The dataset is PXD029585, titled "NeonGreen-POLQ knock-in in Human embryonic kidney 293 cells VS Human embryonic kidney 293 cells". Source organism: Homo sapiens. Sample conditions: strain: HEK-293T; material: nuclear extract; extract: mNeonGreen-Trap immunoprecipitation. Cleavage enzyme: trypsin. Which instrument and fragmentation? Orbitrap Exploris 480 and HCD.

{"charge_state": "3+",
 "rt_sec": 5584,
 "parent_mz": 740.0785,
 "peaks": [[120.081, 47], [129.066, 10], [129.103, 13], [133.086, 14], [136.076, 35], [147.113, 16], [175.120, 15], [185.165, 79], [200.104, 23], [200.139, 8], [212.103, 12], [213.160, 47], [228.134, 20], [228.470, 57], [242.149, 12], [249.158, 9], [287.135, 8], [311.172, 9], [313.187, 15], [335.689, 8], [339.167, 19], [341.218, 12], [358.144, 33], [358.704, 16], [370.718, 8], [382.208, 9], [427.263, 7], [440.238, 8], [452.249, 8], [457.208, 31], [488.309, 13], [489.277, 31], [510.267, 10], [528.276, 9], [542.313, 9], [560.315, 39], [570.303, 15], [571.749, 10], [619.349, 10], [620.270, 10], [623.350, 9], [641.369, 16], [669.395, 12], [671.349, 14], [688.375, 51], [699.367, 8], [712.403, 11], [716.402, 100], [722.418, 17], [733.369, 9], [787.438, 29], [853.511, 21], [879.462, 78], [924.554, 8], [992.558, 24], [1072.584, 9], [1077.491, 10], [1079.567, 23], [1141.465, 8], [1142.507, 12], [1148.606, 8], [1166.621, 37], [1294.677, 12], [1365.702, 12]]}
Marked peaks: y6 716.402, a2 185.165, y7 879.462, b2 213.160, y10 1166.621, imm Y 136.076, int. PME 358.144, y8 992.558, y9 1079.567, int. AQ 200.104, b10 853.511, int. VAG 228.134, b9-H2O 722.418, y1 147.113, y6 2+ 358.704, int. IAQ 313.187, y1-H2O 129.103, y4 488.309, b8 669.395, y11 1294.677, y12 1365.702, b4 341.218, int. LAG 242.149, int. AG 129.066, y5 619.349, b11 924.554, y10-H2O 1148.606, y7 2+ 440.238, y6-NH3 699.367, int. AQS 287.135
Call: LVAGSLAGAIAQSSIYPMEVLK
P(correct): 99%
PTMs: none | Calculated mass: 2217.2079 Da | Mass error: +2.6 ppm | Matched intensity: 56% | Bond coverage: 13 of 21 | Protein match: Mitochondrial adenyl nucleotide antiporter SLC25A25 (SLC25A25, Q6KCM7) | Neutral mass: 2217.214 Da | Order taken from the database: L1-V2, A3-G4, S5-G8, A9-I10, E19-L21